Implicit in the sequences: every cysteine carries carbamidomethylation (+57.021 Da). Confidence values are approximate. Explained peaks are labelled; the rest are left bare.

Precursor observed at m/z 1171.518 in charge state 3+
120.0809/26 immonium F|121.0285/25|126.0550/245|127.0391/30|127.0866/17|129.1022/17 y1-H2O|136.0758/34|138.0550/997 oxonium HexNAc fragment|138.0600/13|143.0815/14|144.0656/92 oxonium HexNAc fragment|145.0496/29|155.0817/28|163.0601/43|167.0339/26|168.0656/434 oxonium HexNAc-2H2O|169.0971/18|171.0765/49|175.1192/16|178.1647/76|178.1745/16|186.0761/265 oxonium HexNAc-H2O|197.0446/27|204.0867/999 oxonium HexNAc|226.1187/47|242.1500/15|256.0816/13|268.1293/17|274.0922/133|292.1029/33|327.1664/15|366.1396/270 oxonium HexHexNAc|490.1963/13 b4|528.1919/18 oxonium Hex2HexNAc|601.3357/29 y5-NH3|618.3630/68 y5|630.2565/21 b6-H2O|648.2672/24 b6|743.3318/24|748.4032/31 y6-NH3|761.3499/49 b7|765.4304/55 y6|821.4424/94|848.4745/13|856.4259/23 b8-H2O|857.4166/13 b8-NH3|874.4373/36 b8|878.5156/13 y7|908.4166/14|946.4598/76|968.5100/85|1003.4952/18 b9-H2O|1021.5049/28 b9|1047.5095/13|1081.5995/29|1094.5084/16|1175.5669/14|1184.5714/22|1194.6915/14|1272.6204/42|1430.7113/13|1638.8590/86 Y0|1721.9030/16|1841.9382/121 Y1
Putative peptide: MTQESALIFPFLNK with an N-glycan of about 1874 Da, composition not settled, 0.90
Neutral mass: 3511.532 Da

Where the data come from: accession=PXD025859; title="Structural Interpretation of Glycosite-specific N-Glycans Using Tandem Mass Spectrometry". The sample: organism: Mus musculus; material: brain; treatment: untreated; extract: C18 desalting, MAX then HILIC glycopeptide enrichment. Digestion protease: trypsin. MS/MS on Orbitrap Fusion Lumos, fragmentation by HCD.